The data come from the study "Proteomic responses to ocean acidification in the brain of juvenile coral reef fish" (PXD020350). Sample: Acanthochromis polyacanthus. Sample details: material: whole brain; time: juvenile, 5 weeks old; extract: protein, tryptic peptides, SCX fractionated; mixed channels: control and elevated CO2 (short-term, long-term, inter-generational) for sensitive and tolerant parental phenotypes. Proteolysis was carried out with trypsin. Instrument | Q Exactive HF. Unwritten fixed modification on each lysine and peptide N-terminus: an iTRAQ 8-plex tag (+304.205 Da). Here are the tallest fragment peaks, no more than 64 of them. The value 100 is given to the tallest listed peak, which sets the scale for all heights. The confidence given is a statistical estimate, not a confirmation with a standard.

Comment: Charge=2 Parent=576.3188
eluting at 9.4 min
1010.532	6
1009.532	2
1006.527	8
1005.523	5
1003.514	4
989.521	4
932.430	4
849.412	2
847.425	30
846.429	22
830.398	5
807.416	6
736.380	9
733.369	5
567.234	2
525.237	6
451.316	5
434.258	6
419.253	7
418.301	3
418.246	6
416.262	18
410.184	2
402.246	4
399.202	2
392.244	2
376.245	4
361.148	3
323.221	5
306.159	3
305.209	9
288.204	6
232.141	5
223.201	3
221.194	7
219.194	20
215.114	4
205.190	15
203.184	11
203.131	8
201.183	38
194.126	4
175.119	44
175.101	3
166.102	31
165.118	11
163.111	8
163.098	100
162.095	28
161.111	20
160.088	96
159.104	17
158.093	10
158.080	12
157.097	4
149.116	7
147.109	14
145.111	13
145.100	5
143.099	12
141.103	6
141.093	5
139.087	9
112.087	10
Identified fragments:
175.119	y1 +R
232.141	y2 +G
416.262	y4 +AI
419.253	b1 +N
736.380	b4 +TTD
807.416	b5 +A
158.093	y1-NH3
215.114	y2-NH3
112.087	immonium R-NH3
Sequence: NTTDAIGR, probability 0.90
Molecular formula: C40[13C]7H82N15[15N]O17 | Calculated mass: 1150.6249 Da | Mass error: -1.6 ppm | Matched intensity: 14% | Backbone bonds with an ion: 5 of 7 | Species: Acanthochromis polyacanthus | Observed mass: 1150.623 Da